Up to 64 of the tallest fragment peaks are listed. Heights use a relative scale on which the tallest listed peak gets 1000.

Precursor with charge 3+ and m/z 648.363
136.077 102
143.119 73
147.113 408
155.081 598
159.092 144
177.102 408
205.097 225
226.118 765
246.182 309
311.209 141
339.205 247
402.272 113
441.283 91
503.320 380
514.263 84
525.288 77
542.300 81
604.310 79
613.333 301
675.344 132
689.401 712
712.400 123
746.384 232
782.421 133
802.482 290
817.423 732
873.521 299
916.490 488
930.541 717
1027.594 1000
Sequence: GFVGDKAAAVPGALWTGVVK (50%) or GFVGDKAAAVPGAIWTGVVK (50%)
I/L variants: identical fragment masses.
Observed mass: 1942.067 Da
Matched peaks under the best match: 147.113 y1; 155.081 int(PG); 159.092 imm. W; 177.102 a2; 205.097 b2; 226.118 int(PGA); 246.182 y2; 339.205 int(AAVP); 402.272 y4; 503.320 y5; 604.310 b6; 675.344 b7; 689.401 y6; 746.384 b8; 802.482 y7; 817.423 b9; 873.521 y8; 916.490 b10; 930.541 y9; 1027.594 y10

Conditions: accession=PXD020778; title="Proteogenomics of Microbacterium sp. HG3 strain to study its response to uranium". Sample species: Microbacterium sp. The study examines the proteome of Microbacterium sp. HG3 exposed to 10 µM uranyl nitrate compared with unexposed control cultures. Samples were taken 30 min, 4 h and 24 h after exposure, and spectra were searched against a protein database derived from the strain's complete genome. Experimental condition: strain: HG3. Digestion was done with trypsin. What were the spectra measured on? Q Exactive HF.